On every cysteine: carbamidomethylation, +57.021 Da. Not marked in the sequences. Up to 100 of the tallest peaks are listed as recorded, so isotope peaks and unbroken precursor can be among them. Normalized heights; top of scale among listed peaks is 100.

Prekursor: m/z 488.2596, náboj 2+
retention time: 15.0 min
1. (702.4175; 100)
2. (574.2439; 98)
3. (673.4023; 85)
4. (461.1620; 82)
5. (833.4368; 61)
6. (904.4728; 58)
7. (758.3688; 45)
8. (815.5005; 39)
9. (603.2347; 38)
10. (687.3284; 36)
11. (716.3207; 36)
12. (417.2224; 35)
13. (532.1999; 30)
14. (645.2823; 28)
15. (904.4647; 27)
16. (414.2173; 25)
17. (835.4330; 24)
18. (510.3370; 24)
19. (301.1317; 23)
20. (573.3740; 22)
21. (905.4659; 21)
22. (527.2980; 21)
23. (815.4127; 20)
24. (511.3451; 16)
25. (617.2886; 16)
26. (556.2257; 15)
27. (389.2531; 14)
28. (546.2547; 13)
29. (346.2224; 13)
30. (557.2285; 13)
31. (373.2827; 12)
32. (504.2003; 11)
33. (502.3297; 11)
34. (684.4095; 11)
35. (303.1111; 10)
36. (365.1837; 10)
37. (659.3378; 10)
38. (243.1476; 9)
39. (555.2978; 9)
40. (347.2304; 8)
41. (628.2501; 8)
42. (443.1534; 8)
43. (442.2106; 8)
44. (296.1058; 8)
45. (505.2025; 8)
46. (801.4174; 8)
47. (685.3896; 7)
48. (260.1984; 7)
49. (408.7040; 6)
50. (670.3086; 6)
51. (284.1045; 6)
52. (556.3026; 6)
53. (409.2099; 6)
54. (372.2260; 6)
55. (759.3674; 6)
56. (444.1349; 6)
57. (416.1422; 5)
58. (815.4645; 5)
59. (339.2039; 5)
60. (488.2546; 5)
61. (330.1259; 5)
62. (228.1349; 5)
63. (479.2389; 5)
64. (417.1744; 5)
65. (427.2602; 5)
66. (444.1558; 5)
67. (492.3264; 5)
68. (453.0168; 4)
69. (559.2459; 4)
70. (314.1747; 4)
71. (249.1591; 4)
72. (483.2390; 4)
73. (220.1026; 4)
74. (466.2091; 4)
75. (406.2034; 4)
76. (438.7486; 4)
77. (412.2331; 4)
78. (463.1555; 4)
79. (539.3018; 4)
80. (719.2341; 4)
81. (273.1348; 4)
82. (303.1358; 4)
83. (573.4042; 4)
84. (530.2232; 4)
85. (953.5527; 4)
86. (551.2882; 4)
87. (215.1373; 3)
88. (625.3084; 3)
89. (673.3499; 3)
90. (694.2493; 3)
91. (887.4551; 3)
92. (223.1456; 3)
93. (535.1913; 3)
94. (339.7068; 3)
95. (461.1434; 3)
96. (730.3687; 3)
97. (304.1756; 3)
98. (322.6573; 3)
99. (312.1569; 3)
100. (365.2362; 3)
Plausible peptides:
1) AACYHLLK - secure, 99%
Elemental formula: C44H70N12O11S
Theoretical neutral mass: 974.5008 Da
Precursor error: +4.0 ppm
Bonds covered: 6 of 7
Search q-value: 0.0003
Neutral mass: 974.505 Da
Ion assignments: {"260.1984": "y2", "303.1111": "b3", "373.2827": "y3", "406.2034": "b7-H2O^2", "408.7040": "y6-NH3^2", "409.2099": "y6-NH3^2+i", "414.2173": "int. YHL", "417.2224": "y6^2", "461.1620": "int. CYH", "510.3370": "y4", "511.3451": "y4+i", "527.2980": "int. YHLL", "532.1999": "int. ACYH", "574.2439": "int. CYHL", "603.2347": "b5", "673.4023": "y5", "716.3207": "b6", "833.4368": "y6", "887.4551": "y7-NH3", "904.4728": "y7"}

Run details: The biological material was derived from Adineta vaga. Proteins were proteolysed with trypsin. Spectra from timsTOF Pro.